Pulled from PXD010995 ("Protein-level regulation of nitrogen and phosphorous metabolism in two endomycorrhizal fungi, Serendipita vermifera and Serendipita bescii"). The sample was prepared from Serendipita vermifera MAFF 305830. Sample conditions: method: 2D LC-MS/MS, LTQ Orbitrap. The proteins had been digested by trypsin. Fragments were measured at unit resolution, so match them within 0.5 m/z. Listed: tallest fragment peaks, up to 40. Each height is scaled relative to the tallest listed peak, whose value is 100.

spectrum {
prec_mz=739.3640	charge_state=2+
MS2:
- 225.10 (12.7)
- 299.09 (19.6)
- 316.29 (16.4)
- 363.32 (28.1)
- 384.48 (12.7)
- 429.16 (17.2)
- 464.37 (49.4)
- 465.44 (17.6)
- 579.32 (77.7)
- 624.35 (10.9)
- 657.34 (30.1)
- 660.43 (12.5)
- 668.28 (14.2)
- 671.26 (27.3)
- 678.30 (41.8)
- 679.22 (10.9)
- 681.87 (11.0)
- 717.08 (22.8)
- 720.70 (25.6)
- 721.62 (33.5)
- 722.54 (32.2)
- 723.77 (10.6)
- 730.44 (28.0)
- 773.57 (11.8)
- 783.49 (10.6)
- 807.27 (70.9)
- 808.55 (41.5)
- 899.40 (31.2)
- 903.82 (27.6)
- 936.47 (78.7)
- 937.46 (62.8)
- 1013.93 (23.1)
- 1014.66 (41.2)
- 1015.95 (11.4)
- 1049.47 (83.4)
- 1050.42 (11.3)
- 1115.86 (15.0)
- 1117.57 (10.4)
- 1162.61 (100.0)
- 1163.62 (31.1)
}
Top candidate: WELLQ[Deamidated]Q[Deamidated]VDTSTR
Estimated confidence: 0.99
Alternative assignments: none in contention
Modified residues: deamidation on Q5 and deamidation on Q6; Explained intensity: 63%; Bonds covered: 8 of 11; From protein: Keratin, type II cytoskeletal 1 (KRT1, P04264); Location: 212-223; Organism: Homo sapiens; Neutral mass: 1476.713 Da; Residues whose order the peaks leave open: W1-E2, S10-R12
Assigned peaks: 316.29 (b2), 363.32 (y3), 429.16 (b3), 464.37 (y4), 465.44 (y4 13C), 579.32 (y5), 671.26 (b5), 678.30 (y6), 679.22 (y6 13C), 730.44 (p-H2O++), 783.49 (b6-NH3), 807.27 (y7), 899.40 (b7), 936.47 (y8), 1014.66 (b8), 1049.47 (y9), 1050.42 (y9 13C), 1162.61 (y10), 1163.62 (y10 13C)